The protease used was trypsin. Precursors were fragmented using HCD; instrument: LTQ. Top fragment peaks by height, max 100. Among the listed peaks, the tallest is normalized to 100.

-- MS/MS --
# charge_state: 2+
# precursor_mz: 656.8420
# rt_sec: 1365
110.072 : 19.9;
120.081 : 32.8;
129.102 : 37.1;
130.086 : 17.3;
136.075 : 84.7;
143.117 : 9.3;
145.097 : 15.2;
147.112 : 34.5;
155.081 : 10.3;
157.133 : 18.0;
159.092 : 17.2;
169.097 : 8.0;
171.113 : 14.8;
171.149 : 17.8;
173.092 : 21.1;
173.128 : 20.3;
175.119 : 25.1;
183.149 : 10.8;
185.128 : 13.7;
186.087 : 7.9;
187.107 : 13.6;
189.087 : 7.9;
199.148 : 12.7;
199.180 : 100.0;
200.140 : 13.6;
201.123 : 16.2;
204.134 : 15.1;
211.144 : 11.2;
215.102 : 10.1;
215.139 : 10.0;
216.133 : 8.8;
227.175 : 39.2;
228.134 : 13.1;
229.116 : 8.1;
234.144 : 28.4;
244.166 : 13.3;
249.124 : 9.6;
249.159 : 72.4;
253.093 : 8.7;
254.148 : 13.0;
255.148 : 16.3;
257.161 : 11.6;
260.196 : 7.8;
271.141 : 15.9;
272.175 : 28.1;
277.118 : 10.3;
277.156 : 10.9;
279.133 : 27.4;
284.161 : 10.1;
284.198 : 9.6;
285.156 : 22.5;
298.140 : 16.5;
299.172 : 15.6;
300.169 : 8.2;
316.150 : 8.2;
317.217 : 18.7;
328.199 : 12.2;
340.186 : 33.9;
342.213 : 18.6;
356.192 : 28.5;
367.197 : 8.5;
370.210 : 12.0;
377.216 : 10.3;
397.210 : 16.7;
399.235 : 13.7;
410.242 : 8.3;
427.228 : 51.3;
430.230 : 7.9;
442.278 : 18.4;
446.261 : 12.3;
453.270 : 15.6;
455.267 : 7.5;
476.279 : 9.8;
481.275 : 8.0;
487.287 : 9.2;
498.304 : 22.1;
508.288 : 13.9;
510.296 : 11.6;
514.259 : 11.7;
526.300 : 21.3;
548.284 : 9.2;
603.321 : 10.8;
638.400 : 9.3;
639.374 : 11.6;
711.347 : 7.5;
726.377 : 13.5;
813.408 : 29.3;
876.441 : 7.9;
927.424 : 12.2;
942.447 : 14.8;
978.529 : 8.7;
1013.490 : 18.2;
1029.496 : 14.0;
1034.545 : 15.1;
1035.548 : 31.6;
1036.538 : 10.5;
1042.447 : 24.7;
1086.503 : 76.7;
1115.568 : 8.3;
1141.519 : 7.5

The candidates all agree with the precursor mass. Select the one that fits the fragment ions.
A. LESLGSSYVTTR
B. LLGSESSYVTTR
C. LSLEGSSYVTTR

Which one? B, LLGSESSYVTTR. b and y ions matched: 5 for A, 10 for B and 6 for C.

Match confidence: 99%
Marked peaks: y1 +R (175.119), y3 +TT (377.216), y4 +V (476.279), y6 +SY (726.377), y7 +S (813.408), y8 +E (942.447), y9 +S (1029.496), y10 +G (1086.503), b2 +LL (227.175), b3 +G (284.198), a2 (199.180), Y immonium (136.075)